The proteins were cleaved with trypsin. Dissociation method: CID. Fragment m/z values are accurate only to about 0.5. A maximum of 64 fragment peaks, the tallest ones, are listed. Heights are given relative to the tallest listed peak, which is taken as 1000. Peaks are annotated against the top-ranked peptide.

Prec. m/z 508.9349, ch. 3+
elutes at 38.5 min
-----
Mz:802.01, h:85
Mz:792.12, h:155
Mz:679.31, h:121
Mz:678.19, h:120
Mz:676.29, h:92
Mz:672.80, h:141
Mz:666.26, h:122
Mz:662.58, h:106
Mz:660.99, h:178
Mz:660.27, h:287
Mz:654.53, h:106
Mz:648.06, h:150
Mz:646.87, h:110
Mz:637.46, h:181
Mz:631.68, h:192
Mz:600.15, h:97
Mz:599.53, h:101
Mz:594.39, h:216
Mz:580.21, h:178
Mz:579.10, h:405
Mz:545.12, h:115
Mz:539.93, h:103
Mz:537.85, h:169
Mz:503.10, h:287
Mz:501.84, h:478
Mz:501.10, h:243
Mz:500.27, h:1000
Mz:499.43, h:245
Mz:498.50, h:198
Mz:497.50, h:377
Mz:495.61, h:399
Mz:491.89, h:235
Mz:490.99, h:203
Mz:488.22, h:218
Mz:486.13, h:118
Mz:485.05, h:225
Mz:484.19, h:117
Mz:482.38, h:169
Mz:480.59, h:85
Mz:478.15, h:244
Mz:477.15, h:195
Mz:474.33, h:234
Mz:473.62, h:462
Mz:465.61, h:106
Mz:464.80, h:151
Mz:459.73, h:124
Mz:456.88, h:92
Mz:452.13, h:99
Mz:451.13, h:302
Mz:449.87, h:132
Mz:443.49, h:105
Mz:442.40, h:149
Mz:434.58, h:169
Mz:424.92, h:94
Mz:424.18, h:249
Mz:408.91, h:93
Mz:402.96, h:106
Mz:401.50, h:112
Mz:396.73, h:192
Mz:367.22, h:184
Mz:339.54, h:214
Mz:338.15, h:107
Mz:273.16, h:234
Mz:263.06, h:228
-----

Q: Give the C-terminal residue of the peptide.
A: It is arginine (R).

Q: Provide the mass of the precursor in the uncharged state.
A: That works out to 1523.783 Da: (m/z − 1.00728) × 3.

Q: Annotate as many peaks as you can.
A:
338.15	y2
451.13	y3
579.10	y4
678.19	y5
792.12	y6
367.22	b8^2
424.18	b9^2
473.62	b10^2
537.85	b11^2
594.39	b12^2
452.13	y3 isotope
580.21	y4 isotope

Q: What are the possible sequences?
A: EGHAPGAINVQIYR
Estimated confidence: 99%
Also possible: -

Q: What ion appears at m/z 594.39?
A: The ion b12^2 accounts for m/z 594.39: the first 12 residues (EGHAPGAINVQI), charge 2+.

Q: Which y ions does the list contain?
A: y2, y3, y4, y5 and y6.

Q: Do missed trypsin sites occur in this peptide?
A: It has none.